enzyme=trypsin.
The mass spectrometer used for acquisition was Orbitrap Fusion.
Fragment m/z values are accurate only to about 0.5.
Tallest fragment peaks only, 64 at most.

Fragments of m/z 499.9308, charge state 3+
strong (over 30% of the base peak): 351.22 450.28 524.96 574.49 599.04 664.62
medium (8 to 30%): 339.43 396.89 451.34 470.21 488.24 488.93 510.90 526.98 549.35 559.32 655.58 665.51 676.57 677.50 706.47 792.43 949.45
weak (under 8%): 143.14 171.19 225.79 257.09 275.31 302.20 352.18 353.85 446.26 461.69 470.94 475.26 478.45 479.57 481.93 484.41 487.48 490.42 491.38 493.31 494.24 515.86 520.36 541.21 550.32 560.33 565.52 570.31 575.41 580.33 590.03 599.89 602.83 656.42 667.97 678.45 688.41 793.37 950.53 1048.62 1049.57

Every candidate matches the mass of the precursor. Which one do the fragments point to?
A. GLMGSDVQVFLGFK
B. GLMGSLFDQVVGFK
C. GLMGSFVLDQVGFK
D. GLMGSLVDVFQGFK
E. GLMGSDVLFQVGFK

GLMGSLFDQVVGFK, candidate B.

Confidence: 0.99
Assignments: 143.14 [a2]; 171.19 [b2]; 225.79 [y4(2+)]; 275.31 [y5(2+)]; 302.20 [b3]; 339.43 [y6(2+)]; 351.22 [y3]; 352.18 [y3+i]; 353.85 [b7(2+)]; 396.89 [y7(2+)]; 446.26 [b5]; 450.28 [y4]; 451.34 [y4+i]; 470.21 [y8(2+)]; 475.26 [b9(2+)]; 524.96 [b10(2+)]; 526.98 [y9(2+)]; 549.35 [y5]; 550.32 [y5+i]; 559.32 [b6]; 560.33 [b6+i]; 570.31 [y10(2+)]; 574.49 [b11(2+)]; 599.04 [y11(2+)]; 602.83 [b12(2+)]; 655.58 [y12-H2O(2+)]; 664.62 [y12(2+)]; 676.57 [b13(2+)]; 706.47 [b7]; 792.43 [y7]; 793.37 [y7+i]; 949.45 [b9]; 950.53 [b9+i]; 1048.62 [b10]